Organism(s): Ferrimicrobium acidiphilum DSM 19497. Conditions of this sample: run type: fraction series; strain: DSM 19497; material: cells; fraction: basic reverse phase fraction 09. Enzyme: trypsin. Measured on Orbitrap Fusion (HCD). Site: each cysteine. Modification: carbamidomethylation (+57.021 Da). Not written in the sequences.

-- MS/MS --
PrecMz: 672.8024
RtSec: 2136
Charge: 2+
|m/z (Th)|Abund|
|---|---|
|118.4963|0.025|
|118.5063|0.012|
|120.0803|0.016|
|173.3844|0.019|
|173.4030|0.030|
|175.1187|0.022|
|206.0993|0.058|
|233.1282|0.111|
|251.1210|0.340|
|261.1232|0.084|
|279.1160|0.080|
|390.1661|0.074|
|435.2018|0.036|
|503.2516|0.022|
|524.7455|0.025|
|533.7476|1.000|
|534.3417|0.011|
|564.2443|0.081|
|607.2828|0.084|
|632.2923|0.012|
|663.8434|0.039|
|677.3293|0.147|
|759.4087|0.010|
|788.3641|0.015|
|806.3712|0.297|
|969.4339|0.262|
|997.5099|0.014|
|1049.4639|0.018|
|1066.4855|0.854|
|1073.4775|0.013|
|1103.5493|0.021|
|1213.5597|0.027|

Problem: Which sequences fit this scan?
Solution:
1. MFPYELEMER | firm, 99%

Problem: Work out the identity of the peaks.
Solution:
175.1187 → y1
435.2018 → y3
564.2443 → y4
677.3293 → y5
806.3712 → y6
969.4339 → y7
1066.4855 → y8
533.7476 → y8^2+
1213.5597 → y9
607.2828 → y9^2+
279.1160 → b2
788.3641 → y6-H2O
1049.4639 → y8-NH3
524.7455 → y8-H2O^2+
251.1210 → a2
233.1282 → int. PY-CO
261.1232 → int. PY
390.1661 → int. PYE
503.2516 → int. PYEL
632.2923 → int. PYELE
120.0803 → imm. F